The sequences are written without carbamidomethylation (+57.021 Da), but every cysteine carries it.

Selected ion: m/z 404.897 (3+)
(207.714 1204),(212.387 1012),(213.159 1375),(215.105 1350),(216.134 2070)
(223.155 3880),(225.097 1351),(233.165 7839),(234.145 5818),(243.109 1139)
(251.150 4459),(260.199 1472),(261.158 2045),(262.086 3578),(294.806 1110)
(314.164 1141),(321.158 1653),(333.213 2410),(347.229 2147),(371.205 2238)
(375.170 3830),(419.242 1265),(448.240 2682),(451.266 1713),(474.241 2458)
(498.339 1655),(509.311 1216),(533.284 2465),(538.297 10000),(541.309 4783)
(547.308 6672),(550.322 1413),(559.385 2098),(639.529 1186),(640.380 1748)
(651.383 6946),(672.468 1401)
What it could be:
  M[Oxidation]NIVVVGLSHK, almost certain
Mods: oxidation on M1
Formula: C53H93N15O15S
Bonds covered: 6 of 10
Measured neutral mass: 1211.669 Da
Peaks accounted for: 262.086 [b2] | 371.205 [y3] | 375.170 [b3] | 474.241 [b4] | 509.311 [b5-CH4SO] | 541.309 [y5] | 640.380 [y6]

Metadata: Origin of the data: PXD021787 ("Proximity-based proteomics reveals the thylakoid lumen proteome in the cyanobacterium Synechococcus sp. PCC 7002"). The study's record names Synechococcus sp. and Picosynechococcus sp. PCC 7002. The proteins had been digested by trypsin. Source instrument: Q Exactive HF-X. Fragment peaks have been charge-reduced to 1+ wherever their charge could be determined.